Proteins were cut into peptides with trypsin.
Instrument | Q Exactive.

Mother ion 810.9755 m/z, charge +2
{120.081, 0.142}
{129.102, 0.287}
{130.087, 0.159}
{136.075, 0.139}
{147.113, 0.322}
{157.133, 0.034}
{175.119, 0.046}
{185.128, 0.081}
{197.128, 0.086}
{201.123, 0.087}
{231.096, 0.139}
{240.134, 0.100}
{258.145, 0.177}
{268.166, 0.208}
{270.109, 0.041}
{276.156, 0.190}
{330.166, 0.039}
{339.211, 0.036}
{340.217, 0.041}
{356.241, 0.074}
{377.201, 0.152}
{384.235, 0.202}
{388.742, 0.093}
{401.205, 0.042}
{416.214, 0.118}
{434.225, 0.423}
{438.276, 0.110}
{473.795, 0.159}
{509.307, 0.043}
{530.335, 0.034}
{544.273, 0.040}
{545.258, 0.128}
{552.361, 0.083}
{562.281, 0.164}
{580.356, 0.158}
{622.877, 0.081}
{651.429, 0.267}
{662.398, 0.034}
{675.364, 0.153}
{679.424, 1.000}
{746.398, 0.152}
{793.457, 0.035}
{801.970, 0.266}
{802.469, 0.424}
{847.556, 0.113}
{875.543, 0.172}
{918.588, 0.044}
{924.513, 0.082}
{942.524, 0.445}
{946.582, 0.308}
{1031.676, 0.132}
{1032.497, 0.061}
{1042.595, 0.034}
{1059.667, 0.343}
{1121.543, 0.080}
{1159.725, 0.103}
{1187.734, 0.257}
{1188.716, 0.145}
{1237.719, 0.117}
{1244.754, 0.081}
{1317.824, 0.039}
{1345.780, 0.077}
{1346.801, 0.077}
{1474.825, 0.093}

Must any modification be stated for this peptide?
The answer is no.

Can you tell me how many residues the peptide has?
Peptide length = 16 residues.

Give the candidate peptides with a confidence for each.
- RAGVPVVPVALQGTEK, 99%

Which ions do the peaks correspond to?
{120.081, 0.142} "?"
{129.102, 0.287} "y1-H2O"
{130.087, 0.159} "y1-NH3"
{136.075, 0.139} "?"
{147.113, 0.322} "y1"
{157.133, 0.034} "internal AL-CO"
{175.119, 0.046} "?"
{185.128, 0.081} "internal AL"
{197.128, 0.086} "internal VP"
{201.123, 0.087} "?"
{231.096, 0.139} "internal TE"
{240.134, 0.100} "?"
{258.145, 0.177} "y2-H2O"
{268.166, 0.208} "internal PVA"
{270.109, 0.041} "?"
{276.156, 0.190} "y2"
{330.166, 0.039} "?"
{339.211, 0.036} "?"
{340.217, 0.041} "?"
{356.241, 0.074} "a4"
{377.201, 0.152} "y3"
{384.235, 0.202} "b4"
{388.742, 0.093} "b8++"
{401.205, 0.042} "?"
{416.214, 0.118} "y4-H2O"
{434.225, 0.423} "y4"
{438.276, 0.110} "b9++"
{473.795, 0.159} "b10++"
{509.307, 0.043} "internal PVALQ"
{530.335, 0.034} "b11++"
{544.273, 0.040} "y5-H2O"
{545.258, 0.128} "y5-NH3"
{552.361, 0.083} "a6"
{562.281, 0.164} "y5"
{580.356, 0.158} "b6"
{622.877, 0.081} "b13++"
{651.429, 0.267} "a7"
{662.398, 0.034} "b7-NH3"
{675.364, 0.153} "y6"
{679.424, 1.000} "b7"
{746.398, 0.152} "y7"
{793.457, 0.035} "?"
{801.970, 0.266} "parent-H2O++"
{802.469, 0.424} "parent-NH3++"
{847.556, 0.113} "a9"
{875.543, 0.172} "b9"
{918.588, 0.044} "a10"
{924.513, 0.082} "y9-H2O"
{942.524, 0.445} "y9"
{946.582, 0.308} "b10"
{1031.676, 0.132} "a11"
{1032.497, 0.061} "?"
{1042.595, 0.034} "?"
{1059.667, 0.343} "b11"
{1121.543, 0.080} "?"
{1159.725, 0.103} "a12"
{1187.734, 0.257} "b12"
{1188.716, 0.145} "?"
{1237.719, 0.117} "y12"
{1244.754, 0.081} "b13"
{1317.824, 0.039} "?"
{1345.780, 0.077} "b14"
{1346.801, 0.077} "?"
{1474.825, 0.093} "b15"

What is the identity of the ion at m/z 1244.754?
It is b13 at m/z 1244.754: the first 13 residues (RAGVPVVPVALQG), charge 1+.

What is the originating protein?
Acyltransferase domain protein (MXAN_6017, Q1CZM1), residues 148 to 163.

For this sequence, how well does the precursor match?
The error is +0.3 ppm relative to the theoretical m/z of 810.9752.

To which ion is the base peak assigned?
m/z 679.424: b7, the first 7 residues (RAGVPVV), charge 1+.